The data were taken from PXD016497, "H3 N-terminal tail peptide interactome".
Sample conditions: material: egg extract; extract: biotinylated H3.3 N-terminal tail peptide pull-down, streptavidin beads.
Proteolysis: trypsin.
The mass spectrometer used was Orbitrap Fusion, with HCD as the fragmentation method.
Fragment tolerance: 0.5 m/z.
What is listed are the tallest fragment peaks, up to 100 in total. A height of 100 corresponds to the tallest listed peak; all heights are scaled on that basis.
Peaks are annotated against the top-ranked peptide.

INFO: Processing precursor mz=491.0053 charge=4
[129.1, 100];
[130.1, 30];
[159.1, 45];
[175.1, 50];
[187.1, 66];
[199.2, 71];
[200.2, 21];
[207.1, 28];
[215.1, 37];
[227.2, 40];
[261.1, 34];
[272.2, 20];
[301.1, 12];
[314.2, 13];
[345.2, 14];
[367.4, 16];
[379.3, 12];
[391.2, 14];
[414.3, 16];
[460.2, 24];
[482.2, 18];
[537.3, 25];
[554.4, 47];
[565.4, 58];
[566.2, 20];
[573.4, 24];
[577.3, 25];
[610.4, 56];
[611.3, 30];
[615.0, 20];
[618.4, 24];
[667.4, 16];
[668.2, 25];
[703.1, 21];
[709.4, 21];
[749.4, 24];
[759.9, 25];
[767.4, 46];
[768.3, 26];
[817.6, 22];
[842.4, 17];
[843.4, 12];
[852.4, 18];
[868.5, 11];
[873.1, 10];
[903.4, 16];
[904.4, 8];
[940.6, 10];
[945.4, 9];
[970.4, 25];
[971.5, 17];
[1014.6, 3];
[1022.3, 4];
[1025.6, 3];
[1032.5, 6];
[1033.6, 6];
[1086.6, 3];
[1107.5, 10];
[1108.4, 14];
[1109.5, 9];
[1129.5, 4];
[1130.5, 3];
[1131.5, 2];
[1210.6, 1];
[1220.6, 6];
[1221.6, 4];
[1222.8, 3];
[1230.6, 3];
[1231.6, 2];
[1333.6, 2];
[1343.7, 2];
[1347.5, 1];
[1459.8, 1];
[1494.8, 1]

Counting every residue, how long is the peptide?
Its length is 16 residues.

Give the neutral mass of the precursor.
1959.992 Da, found by subtracting 1.00728 from the m/z and multiplying the difference by 4.

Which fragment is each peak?
y1 +R at 175.1 | y3 +SE at 391.2 | y4 +W at 577.3 | y6 +QH at 842.4 | y7 +Q at 970.4 | y8 +H at 1107.5 | y8 2+ at 554.4 | y9 +L at 1220.6 | y10 +L at 1333.6 | y10 2+ at 667.4 | y11 2+ +A at 703.1 | y12 2+ +N at 759.9 | y13 2+ +D at 817.6 | b2 +IL at 227.2 | b11-NH3 at 1230.6 | a2 at 199.2 | b6-H2O or y9 2+ at 610.4 | imm W at 159.1 | y6 13C at 843.4 | y7 13C at 971.5 | y9 13C at 1221.6 | b11-NH3 13C at 1231.6

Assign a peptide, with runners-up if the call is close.
1. ILTDNALLHQQHWSER [firm]

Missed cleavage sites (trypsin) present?
Zero missed sites.

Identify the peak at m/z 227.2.
m/z 227.2 is due to b2, that is, the first 2 residues (IL), charge 1+.

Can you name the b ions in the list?
b2.

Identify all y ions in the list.
y1, y3, y4, y6, y7, y8, y9, y10, y11, y12 and y13.